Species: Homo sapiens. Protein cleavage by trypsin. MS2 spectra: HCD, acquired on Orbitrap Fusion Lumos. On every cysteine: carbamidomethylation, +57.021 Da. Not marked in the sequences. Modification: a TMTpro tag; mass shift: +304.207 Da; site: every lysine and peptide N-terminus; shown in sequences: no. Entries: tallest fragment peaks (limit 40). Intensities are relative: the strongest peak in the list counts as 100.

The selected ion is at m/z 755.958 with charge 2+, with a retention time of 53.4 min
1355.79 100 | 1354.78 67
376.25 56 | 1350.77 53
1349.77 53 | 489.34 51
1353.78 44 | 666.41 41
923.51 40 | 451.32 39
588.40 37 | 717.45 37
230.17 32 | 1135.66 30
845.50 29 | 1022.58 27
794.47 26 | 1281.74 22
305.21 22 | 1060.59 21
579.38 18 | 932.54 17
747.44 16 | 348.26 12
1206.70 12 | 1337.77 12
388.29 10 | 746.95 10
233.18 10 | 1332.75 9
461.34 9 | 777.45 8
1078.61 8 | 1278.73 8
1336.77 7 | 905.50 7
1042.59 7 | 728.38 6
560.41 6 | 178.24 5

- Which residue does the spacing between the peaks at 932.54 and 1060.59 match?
  Observed 128.05, residue mass 128.06, matched to glutamine (Q).

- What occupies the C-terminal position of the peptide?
  Lysine (K)

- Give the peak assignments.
  305.21  cleaved tag
348.26  a1
376.25  b1
451.32  y1
461.34  a2
489.34  b2
560.41  a3
579.38  y2
588.40  b3
666.41  y3
717.45  b4
746.95  precursor-H2O(2+)
747.44  precursor-NH3(2+)
777.45  y4-NH3
794.47  y4
845.50  b5
905.50  y5-H2O
923.51  y5
932.54  b6
1022.58  y6
1042.59  b7-H2O
1060.59  b7
1135.66  y7

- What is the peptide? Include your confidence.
  ALVEQSQK, probability 99%

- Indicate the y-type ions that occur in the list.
  y1, y2, y3, y4, y5, y6 and y7.

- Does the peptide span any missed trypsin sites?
  No, none.

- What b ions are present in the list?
  b1, b2, b3, b4, b5, b6 and b7.

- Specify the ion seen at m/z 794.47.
  At m/z 794.47: y4, corresponding to the last 4 residues (QSQK), charge 1+.